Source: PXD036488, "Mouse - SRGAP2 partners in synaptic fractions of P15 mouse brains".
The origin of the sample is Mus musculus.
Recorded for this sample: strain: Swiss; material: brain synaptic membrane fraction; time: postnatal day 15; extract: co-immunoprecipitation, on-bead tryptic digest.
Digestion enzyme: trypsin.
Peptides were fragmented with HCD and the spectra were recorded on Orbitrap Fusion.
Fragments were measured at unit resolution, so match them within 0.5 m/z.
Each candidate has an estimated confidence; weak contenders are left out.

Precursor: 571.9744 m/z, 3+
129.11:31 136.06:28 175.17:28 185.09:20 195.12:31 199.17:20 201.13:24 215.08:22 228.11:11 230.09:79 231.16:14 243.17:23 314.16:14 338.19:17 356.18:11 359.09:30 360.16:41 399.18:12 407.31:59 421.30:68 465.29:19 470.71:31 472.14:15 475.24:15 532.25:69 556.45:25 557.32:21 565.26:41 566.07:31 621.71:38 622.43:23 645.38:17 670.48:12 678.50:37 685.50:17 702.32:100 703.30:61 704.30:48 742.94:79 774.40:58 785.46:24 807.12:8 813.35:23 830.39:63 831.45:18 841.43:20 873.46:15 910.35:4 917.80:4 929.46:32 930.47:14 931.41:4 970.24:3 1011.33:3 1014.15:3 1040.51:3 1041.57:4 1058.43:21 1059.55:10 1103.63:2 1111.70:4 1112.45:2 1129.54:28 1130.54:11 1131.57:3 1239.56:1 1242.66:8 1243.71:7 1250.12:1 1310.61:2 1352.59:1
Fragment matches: y1 (175.17) | y3 (360.16) | y4 (475.24) | y5 (532.25) | y6 (645.38) | y7 (702.32) | y8 (830.39) | y9 (929.46) | y9^2+ (465.29) | y10 (1058.43) | y11 (1129.54) | y11^2+ (565.26) | y12 (1242.66) | y12^2+ (621.71) | y13^2+ (678.50) | y14^2+ (742.94) | y15^2+ (807.12) | b2 (230.09) | b3 (359.09) | b4 (472.14) | b7 (785.46) | b12 (1239.56) | y8-NH3 (813.35) | y10-H2O (1040.51) | y11-H2O^2+ (556.45) | y8 M+1 (831.45) | y9 M+1 (930.47) | y10 M+1 (1059.55) | y11 M+1 (1130.54) | y12 M+1 (1243.71)
Match: TQELLAEVQGLGDGKR
Confidence in the match: 99%
Formula: C72H124N22O26
Precursor error: -2.5 ppm
Backbone bonds with an ion: 14 of 15
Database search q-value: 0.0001
Protein: Pleckstrin homology domain-containing family O member 1 (Plekho1, Q9JIY0)
Location: 318-333
Species: Mus musculus